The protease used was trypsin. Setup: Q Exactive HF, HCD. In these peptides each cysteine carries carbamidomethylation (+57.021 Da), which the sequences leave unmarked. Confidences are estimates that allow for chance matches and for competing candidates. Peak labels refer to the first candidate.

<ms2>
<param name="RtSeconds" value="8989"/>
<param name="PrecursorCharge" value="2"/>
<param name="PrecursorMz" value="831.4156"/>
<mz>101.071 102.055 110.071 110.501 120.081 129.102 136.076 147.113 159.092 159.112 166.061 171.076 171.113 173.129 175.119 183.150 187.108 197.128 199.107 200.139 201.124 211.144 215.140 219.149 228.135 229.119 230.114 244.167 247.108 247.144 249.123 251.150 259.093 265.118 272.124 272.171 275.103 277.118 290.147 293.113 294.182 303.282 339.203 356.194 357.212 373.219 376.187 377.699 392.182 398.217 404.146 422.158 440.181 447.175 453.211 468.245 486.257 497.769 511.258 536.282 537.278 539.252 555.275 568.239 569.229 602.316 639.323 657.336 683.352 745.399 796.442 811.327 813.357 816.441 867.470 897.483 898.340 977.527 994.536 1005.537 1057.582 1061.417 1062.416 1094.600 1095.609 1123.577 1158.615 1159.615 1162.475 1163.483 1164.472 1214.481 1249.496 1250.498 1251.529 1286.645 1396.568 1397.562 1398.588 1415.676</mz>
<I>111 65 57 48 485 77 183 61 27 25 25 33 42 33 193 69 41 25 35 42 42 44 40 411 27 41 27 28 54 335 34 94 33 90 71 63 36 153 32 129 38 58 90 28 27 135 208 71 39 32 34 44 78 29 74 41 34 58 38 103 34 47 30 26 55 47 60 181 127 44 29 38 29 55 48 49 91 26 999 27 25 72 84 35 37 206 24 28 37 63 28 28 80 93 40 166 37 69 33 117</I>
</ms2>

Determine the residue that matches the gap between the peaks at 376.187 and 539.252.
That is a gap of 163.065, so it matches tyrosine (Y) (residue mass 163.063).

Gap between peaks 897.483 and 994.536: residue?
The observed gap, 97.053, agrees with the residue mass of proline (P), 97.053.

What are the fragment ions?
immonium E: 102.055
immonium F: 120.081
immonium Y: 136.076
internal PT-CO: 171.113
y1: 175.119
internal TI-H2O: 197.128
internal PT: 199.107
internal TI: 215.140
a2: 219.149
b2: 247.144
internal FE-CO: 249.123
internal EY-CO: 265.118
internal EY-H2O: 275.103
internal FE: 277.118
internal EY: 293.113
y3-NH3: 356.194
y3: 373.219
b3: 376.187
internal EYE-H2O: 404.146
internal EYE: 422.158
internal FEY: 440.181
y8^2: 497.769
a4: 511.258
y4: 536.282
b4: 539.252
y5: 683.352
y6: 796.442
y7: 897.483
y8: 994.536
y9: 1123.577
y10: 1286.645
y11: 1415.676

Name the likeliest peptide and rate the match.
VFEYEPTIFYPTR [0.99]
Another precursor seems to contribute: IHFSTAPIQVFSTYSNEDYDR (3+, m/z 830.73): b2 251.150, y2 290.147, b3 398.217, y3 453.211, y4 568.239, b6 657.336, y6 811.327, b8 867.470, y8 1061.417, b10 1094.600, y10 1249.496, y11 1396.568